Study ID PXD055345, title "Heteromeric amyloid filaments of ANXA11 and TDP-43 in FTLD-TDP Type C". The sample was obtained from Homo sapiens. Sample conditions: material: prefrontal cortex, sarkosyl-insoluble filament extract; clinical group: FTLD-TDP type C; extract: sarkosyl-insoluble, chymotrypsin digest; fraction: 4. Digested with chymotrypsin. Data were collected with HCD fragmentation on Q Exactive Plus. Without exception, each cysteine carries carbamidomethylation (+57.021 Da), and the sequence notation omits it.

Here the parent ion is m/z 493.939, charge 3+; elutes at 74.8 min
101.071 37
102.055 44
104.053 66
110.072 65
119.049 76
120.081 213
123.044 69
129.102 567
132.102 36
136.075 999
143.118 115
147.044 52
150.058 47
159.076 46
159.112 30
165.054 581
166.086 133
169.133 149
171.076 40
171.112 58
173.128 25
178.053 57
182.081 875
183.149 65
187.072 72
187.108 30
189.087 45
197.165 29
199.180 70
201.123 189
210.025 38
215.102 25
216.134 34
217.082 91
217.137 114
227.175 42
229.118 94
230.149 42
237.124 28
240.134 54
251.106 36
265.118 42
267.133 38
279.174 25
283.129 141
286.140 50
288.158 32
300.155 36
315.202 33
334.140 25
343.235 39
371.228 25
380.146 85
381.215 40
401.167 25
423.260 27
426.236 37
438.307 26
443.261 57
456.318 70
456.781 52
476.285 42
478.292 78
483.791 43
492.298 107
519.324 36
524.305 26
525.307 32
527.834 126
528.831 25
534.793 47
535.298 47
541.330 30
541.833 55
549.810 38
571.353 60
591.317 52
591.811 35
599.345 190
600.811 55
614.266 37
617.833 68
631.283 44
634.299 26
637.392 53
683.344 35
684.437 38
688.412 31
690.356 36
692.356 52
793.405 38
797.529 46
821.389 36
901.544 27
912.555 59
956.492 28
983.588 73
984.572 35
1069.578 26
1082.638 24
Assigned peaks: {"immonium Q": 101.071, "immonium Y": 136.075, "y_1": 182.081, "b_2": 216.134, "y_2-H2O": 265.118, "y_2": 283.129, "internal DAV": 286.140, "internal LDA": 300.155, "b_3": 315.202, "y_3-H2O": 380.146, "internal DAVD": 401.167, "b_4-NH3": 426.236, "b_4": 443.261, "b_8++": 456.781, "b_9-NH3++": 483.791, "b_9++": 492.298, "b_10++": 541.833, "b_5": 571.353, "b_11++": 599.345, "b_6": 684.437, "b_7": 797.529, "b_8": 912.555, "b_9": 983.588}
Leading candidate: KSVQKLLDAVDTY
Posterior probability: 99%
Not ruled out: none found
Modifications: none; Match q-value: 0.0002; Taxon: Homo sapiens; Precursor neutral mass: 1478.795 Da; Order not fixed by the main ion series: K1-S2